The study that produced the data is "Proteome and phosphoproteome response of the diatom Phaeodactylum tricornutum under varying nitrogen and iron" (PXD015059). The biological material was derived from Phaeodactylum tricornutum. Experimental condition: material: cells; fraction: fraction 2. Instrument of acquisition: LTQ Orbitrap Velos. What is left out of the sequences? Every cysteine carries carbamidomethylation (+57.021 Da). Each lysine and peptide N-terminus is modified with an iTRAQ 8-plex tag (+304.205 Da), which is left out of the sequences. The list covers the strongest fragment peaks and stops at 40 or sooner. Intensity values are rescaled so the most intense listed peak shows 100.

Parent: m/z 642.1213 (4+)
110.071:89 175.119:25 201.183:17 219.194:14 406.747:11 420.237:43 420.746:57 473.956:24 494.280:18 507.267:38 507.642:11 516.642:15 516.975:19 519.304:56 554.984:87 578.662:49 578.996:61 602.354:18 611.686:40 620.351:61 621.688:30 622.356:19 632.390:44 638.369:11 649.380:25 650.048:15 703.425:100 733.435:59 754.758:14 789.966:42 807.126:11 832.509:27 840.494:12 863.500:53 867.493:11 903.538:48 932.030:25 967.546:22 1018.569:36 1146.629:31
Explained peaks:
* 175.119 = y1
* 507.267 = y4
* 620.351 = y5
* 733.435 = y6
* 832.509 = y7
* 903.538 = y8
* 1018.569 = y9
* 1146.629 = y10
* 789.966 = y11²⁺
* 863.500 = y12²⁺
* 932.030 = y13²⁺
* 621.688 = y13³⁺
* 967.546 = y14²⁺
* 420.237 = b1
* 519.304 = b2
* 632.390 = b3
* 703.425 = b4
* 840.494 = b5
* 420.746 = b5²⁺
* 494.280 = b6²⁺
* 473.956 = b7³⁺
* 516.642 = b8³⁺
* 554.984 = b9³⁺
* 867.493 = b10²⁺
* 578.662 = b10³⁺
* 611.686 = b11³⁺
* 649.380 = b12³⁺
* 110.071 = imm. H
* 516.975 = b8³⁺+i
* 578.996 = b10³⁺+i
Candidate: DVLAHFKQDAVLLNFAR - firm, 99%
Explained intensity: 90%; Bonds covered: 14 of 16; Neutral mass: 2564.456 Da; Residues the ladder does not order: N14-A16